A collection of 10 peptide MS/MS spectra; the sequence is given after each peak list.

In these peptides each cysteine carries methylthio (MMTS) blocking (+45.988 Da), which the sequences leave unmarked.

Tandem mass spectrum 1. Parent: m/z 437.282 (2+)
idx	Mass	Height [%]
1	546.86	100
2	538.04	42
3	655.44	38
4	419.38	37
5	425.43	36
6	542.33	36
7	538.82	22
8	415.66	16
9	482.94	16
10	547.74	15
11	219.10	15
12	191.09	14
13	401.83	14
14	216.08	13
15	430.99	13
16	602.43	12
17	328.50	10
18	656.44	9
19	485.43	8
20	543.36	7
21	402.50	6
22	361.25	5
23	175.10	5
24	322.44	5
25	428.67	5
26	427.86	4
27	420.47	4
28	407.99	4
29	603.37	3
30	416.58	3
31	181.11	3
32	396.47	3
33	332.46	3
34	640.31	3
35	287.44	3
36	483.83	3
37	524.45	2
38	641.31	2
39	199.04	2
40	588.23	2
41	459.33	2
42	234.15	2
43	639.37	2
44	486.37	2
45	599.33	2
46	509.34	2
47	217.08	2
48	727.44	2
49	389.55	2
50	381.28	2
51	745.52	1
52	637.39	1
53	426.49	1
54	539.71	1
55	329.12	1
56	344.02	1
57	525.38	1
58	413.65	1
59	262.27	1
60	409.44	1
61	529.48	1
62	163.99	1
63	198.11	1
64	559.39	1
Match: AFIGPLKK
ID confidence: confident, 99%
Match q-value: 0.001
Protein: Ribosomal protein L3 (BEMITA_LOCUS11336, A0A9P0AJ42)
Precursor neutral mass: 872.549 Da
Fragment annotation:
191.09: a2
219.10: b2
328.50: y6²⁺
361.25: a4
401.83: y7²⁺
485.43: y4
542.33: y5
543.36: y5+i
655.44: y6
656.44: y6+i

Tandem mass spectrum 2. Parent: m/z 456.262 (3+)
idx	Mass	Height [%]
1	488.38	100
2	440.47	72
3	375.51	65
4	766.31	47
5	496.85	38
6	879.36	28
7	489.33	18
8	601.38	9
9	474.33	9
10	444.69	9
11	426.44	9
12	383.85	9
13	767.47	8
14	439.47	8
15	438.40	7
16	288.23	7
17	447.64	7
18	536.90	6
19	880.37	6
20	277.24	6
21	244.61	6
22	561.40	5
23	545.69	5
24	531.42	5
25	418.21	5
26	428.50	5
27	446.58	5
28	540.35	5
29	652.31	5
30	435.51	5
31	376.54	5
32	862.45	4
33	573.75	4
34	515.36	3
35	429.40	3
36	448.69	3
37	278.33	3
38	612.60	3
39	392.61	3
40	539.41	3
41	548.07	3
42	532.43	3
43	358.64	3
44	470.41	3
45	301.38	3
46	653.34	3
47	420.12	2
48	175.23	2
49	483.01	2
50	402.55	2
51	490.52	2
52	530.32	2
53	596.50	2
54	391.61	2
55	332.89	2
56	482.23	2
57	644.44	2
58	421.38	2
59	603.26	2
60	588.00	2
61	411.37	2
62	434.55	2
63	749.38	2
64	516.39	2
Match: FEVIYNLLSLR
ID confidence: confident, 99%
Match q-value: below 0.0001
Protein: NADH dehydrogenase [ubiquinone] iron-sulfur protein 3, mitochondrial (BEMITA_LOCUS2335, A0A9P0EXB1)
Precursor neutral mass: 1365.764 Da
Fragment annotation:
175.23: y1
277.24: b2
288.23: y2
301.38: y5²⁺
375.51: y3
376.54: y3+i
383.85: b6²⁺
440.47: b7²⁺
488.38: y4
601.38: y5
652.31: b5
653.34: b5+i
766.31: b6
767.47: b6+i
879.36: b7
880.37: b7+i

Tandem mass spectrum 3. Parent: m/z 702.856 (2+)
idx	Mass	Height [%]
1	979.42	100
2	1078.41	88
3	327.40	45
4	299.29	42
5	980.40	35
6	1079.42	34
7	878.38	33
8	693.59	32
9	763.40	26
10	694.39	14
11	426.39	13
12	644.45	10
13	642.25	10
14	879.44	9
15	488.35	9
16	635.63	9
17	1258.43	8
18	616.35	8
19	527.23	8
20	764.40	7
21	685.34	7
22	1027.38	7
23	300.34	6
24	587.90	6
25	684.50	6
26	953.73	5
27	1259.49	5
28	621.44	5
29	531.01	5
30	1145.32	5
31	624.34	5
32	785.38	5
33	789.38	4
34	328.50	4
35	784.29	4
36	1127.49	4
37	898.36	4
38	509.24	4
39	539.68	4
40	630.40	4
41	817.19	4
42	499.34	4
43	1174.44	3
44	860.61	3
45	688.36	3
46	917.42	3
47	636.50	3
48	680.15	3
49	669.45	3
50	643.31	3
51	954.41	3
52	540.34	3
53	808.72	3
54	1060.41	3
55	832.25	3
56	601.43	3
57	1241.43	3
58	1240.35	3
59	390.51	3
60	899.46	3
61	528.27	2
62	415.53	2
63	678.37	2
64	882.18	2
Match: YYVTDFQDLIK
ID confidence: confident, 99%
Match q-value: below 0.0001
Protein: Phosphoserine phosphatase (BEMITA_LOCUS2989, A0A9P0A3M3)
Precursor neutral mass: 1403.697 Da
Fragment annotation:
299.29: a2
327.40: b2
426.39: b3
488.35: y4
499.34: a4
509.24: b4-H2O
527.23: b4
528.27: b4+i
616.35: y5
624.34: b5-H2O
642.25: b5
643.31: b5+i
693.59: parent-H2O²⁺
763.40: y6
764.40: y6+i
789.38: b6
878.38: y7
879.44: y7+i
917.42: b7
979.42: y8
980.40: y8+i
1078.41: y9
1079.42: y9+i
1127.49: b9-H2O
1258.43: b10
1259.49: b10+i

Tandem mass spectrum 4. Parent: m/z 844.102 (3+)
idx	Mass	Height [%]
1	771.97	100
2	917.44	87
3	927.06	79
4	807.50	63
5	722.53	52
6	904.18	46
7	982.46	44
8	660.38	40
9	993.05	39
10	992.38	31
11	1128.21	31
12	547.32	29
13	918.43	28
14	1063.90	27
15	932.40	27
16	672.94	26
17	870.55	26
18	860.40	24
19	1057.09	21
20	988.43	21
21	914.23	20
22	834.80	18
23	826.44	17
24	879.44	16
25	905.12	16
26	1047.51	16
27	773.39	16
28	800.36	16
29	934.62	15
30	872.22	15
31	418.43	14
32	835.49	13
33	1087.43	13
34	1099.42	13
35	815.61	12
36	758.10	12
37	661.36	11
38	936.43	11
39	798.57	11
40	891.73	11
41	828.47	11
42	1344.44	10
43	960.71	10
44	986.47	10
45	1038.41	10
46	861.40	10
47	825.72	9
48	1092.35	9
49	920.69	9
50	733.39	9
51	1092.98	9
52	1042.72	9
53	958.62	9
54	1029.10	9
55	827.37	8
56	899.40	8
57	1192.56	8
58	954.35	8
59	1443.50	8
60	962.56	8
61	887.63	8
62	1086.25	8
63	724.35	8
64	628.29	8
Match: AQDIEAGDGTTSVVVVAGSLLEAAEK
ID confidence: fairly confident, 90%
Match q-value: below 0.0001
Protein: T-complex protein 1 subunit delta (BEMITA_LOCUS3032, A0A9P0A418)
Precursor neutral mass: 2529.284 Da
Fragment annotation:
547.32: y5
628.29: b6
660.38: y6
661.36: y6+i
672.94: b14²⁺
722.53: b15²⁺
771.97: b16²⁺
773.39: y7
798.57: b17-H2O²⁺
800.36: b8
807.50: b17²⁺
860.40: y8
861.40: y8+i
870.55: b19-H2O²⁺
879.44: b19²⁺
899.40: y9-H2O
917.44: y9
918.43: y9+i
927.06: b20-H2O²⁺
936.43: b20²⁺
988.43: y10
992.38: b21²⁺
1057.09: b22²⁺
1087.43: y11
1092.98: b23²⁺
1128.21: b24²⁺
1192.56: b25²⁺
1344.44: b14
1443.50: b15

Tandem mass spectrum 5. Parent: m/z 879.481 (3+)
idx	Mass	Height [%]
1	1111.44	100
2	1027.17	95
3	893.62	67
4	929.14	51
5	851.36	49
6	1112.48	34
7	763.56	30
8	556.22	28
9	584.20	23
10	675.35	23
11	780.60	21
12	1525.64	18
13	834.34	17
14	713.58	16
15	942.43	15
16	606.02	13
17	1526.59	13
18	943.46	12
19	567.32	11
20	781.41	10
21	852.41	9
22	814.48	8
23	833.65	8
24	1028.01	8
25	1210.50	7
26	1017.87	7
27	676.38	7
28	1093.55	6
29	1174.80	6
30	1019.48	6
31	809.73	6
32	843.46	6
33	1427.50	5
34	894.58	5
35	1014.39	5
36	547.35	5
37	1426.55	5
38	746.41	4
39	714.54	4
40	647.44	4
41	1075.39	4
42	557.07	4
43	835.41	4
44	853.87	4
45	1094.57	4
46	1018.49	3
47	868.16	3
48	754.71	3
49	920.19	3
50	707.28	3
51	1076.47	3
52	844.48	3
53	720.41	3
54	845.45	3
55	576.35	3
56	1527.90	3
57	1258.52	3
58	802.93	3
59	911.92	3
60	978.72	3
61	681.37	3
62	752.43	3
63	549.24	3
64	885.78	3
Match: VAANDLPVAPAGPGPVVPAETPEVVAAK
ID confidence: fairly confident, 90%
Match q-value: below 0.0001
Protein: Cuticle protein (BEMITA_LOCUS7661, A0A9P0ACN5)
Precursor neutral mass: 2635.421 Da
Fragment annotation:
556.22: y11²⁺ or a6
567.32: b6-NH3
584.20: b6
606.02: y12²⁺
681.37: b7
713.58: b16²⁺ or y7
763.56: b17²⁺
780.60: y16²⁺ or b8
814.48: y8
834.34: b9-NH3
835.41: b9-NH3+i
851.36: b9
852.41: b9+i
893.62: y19²⁺
911.92: b20²⁺
929.14: y20²⁺
978.72: y21²⁺
1014.39: y10
1019.48: b11
1027.17: y22²⁺
1093.55: y11-H2O
1111.44: y11
1112.48: y11+i
1210.50: y12
1426.55: b16
1525.64: b17
1526.59: b17+i

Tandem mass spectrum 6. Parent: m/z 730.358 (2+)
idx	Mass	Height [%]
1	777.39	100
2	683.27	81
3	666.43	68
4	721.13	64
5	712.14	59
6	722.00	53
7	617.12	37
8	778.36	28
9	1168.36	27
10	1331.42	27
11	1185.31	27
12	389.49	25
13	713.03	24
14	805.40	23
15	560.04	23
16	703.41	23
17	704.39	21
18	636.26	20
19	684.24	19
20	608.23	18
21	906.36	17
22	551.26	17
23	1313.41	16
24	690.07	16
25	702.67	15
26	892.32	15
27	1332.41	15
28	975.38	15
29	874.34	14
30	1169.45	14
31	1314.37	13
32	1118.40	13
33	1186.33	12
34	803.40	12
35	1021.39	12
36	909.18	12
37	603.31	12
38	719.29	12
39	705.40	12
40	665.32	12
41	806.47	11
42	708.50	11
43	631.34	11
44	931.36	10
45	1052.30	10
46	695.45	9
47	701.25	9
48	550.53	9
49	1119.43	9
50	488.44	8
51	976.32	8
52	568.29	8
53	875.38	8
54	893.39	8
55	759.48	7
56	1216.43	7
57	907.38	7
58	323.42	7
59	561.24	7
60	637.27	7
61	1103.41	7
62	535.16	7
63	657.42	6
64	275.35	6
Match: KYFEDPEFEKK
ID confidence: confident, 99%
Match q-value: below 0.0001
Protein: COX assembly mitochondrial protein (BEMITA_LOCUS8309, A0A9P0AEF4)
Precursor neutral mass: 1458.701 Da
Fragment annotation:
551.26: y4
568.29: b4
666.43: y10²⁺
683.27: b5
684.24: b5+i
721.13: parent-H2O²⁺
777.39: y6
778.36: y6+i
874.34: y7-H2O
892.32: y7
893.39: y7+i
909.18: b7
1021.39: y8
1168.36: y9 or b9-NH3
1185.31: b9
1186.33: b9+i
1313.41: b10
1314.37: b10+i
1331.42: y10
1332.41: y10+i

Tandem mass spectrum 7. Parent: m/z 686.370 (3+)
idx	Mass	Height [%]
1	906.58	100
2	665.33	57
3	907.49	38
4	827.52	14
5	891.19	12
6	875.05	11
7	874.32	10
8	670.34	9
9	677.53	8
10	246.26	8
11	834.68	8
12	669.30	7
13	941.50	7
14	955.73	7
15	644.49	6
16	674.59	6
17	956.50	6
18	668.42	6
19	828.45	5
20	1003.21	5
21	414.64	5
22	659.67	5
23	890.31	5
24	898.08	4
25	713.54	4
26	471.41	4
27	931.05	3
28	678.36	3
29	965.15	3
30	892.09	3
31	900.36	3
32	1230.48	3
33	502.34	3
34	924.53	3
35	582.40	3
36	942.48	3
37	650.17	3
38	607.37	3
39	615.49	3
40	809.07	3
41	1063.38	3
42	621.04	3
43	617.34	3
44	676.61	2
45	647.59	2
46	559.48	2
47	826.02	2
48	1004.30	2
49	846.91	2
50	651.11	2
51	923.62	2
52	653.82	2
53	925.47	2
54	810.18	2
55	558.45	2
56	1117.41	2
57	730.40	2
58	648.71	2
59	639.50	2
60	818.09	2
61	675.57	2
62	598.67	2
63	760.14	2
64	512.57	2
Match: M[+15.9949]EINKEEILNPIKQDVK
ID confidence: confident, 99%
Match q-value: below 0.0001
Protein: Inorganic pyrophosphatase (BEMITA_LOCUS9776, A0A9P0CAM6)
Precursor neutral mass: 2056.088 Da
Fragment annotation:
246.26: y2
502.34: b8²⁺
617.34: y5
730.40: y6
827.52: y7
828.45: y7+i
834.68: y14²⁺
890.31: b7
891.19: y15²⁺
906.58: b15²⁺
941.50: y8
942.48: y8+i
1230.48: b10

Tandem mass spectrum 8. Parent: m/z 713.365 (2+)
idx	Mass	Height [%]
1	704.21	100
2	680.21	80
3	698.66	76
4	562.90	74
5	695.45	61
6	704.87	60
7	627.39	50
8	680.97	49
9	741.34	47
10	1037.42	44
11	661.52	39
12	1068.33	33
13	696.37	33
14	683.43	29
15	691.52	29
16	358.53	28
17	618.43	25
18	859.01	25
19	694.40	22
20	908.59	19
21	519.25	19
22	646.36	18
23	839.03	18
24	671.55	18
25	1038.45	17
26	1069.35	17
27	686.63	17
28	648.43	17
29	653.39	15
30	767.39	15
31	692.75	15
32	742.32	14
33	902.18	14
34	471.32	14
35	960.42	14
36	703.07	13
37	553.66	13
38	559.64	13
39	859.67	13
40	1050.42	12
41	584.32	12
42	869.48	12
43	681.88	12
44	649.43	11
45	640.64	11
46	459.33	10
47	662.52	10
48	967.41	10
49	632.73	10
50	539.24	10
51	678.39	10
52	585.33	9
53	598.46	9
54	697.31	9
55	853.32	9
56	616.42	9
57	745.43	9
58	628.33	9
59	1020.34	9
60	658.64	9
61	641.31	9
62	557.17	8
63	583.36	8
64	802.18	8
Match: TAESPAKPNATPNK
ID confidence: fairly confident, 90%
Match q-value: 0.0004
Protein: DZF domain-containing protein (BEMITA_LOCUS1238, A0A9P0A0M1)
Precursor neutral mass: 1424.715 Da
Fragment annotation:
459.33: y4
519.25: y10²⁺
539.24: b6-H2O
557.17: b6
562.90: y11²⁺
627.39: y12²⁺
704.21: parent-H2O²⁺
741.34: y7
742.32: y7+i
869.48: y8
967.41: b10
1037.42: y10
1038.45: y10+i
1050.42: b11-H2O
1068.33: b11
1069.35: b11+i

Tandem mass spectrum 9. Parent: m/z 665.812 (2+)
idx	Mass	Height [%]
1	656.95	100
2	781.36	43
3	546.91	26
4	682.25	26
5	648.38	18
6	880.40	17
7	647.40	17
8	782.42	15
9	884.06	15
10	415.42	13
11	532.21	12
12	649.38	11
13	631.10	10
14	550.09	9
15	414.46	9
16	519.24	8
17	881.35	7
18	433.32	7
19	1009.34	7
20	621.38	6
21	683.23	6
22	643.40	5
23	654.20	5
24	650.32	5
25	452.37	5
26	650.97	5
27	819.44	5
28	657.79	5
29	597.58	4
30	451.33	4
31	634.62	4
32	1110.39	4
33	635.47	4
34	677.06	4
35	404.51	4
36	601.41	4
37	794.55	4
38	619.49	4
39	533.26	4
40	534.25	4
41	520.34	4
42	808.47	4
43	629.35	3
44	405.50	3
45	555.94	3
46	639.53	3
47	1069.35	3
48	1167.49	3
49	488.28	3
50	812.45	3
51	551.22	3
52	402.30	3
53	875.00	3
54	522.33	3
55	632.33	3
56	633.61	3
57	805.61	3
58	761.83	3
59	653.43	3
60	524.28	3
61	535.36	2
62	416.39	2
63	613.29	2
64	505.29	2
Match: YGTEVVYDAADK
ID confidence: confident, 99%
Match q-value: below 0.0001
Protein: Uncharacterized protein (BEMITA_LOCUS7349, A0A9P0G505)
Precursor neutral mass: 1329.609 Da
Fragment annotation:
519.24: y5
520.34: y5+i
532.21: b5-H2O
533.26: b5-H2O+i
546.91: y10-H2O²⁺
550.09: b5
551.22: b5+i
656.95: parent-H2O²⁺
682.25: y6
683.23: y6+i
781.36: y7
782.42: y7+i
812.45: b7
880.40: y8
881.35: y8+i
1069.35: b10
1167.49: y11

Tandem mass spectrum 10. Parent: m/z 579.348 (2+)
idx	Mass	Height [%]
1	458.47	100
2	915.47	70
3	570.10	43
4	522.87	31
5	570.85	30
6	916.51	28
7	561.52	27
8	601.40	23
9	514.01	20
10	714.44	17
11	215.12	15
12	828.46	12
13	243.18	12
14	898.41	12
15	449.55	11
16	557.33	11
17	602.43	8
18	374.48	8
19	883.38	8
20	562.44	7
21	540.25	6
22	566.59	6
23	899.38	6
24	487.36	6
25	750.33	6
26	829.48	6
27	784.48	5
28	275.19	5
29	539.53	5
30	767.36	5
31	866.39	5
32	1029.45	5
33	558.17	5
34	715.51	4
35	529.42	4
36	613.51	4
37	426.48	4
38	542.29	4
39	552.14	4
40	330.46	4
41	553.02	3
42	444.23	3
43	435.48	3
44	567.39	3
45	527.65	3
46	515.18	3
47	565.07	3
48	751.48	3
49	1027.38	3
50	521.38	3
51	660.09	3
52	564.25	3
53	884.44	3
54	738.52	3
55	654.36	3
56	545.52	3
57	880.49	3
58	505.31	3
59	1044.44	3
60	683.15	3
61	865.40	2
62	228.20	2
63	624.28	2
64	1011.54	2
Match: LESNINIVKK
ID confidence: confident, 99%
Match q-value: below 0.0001
Precursor neutral mass: 1156.681 Da
Fragment annotation:
215.12: a2
243.18: b2
275.19: y2
444.23: b4
449.55: y8-H2O²⁺
458.47: y8²⁺
487.36: y4
514.01: y9-H2O²⁺
522.87: y9²⁺
540.25: b5-NH3
557.33: b5
558.17: b5+i
570.10: parent-H2O²⁺
601.40: y5
602.43: y5+i
654.36: b6-NH3
714.44: y6
715.51: y6+i
767.36: b7-NH3
784.48: b7
828.46: y7
829.48: y7+i
865.40: b8-H2O
866.39: b8-NH3
883.38: b8
884.44: b8+i
898.41: y8-NH3
899.38: y8-NH3+i
915.47: y8
916.51: y8+i
1011.54: b9

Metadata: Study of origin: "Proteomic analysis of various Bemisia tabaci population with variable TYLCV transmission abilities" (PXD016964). The sample was prepared from Bemisia tabaci. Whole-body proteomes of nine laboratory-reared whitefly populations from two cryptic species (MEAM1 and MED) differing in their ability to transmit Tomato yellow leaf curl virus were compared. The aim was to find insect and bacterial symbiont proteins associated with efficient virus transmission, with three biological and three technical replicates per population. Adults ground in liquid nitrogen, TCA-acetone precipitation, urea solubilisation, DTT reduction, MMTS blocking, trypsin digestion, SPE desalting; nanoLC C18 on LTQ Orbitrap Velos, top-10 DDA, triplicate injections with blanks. Recorded for this sample: material: whole adult insects; medium: cotton seedlings. Digestion enzyme: trypsin. Note that the instrument was LTQ Orbitrap Velos. Fragment m/z values are accurate only to about 0.5.